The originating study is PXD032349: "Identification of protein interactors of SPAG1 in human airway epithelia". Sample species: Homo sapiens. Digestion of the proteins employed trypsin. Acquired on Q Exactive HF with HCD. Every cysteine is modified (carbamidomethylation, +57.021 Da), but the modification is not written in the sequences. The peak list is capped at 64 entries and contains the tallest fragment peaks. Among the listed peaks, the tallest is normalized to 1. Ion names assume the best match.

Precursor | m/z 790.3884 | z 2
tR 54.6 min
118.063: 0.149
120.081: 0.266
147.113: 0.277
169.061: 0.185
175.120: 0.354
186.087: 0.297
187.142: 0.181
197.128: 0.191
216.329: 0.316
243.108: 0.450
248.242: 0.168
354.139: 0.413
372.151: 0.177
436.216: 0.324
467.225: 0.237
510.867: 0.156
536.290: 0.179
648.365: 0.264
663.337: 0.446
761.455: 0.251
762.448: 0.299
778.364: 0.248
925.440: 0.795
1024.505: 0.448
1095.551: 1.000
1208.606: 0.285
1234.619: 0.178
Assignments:
mz,ion
175.120,y1
663.337,y6
778.364,y7
925.440,y8
1024.505,y9
1095.551,y10
1208.606,y11
372.151,b4
169.061,b2-H2O
354.139,b4-H2O
467.225,b5-H2O
186.087,GQ internal
243.108,GGQ internal
120.081,F immonium
Leading candidate: EGGQIAVFDATNTTR (99%)
Mods: none; Molecular formula: C66H106N20O25; Error: -1.0 ppm; Bonds covered: 7 of 14; Protein match: 6-phosphofructo-2-kinase/fructose-2,6-bisphosphatase 3 (PFKFB3, Q16875); Protein positions: 117-131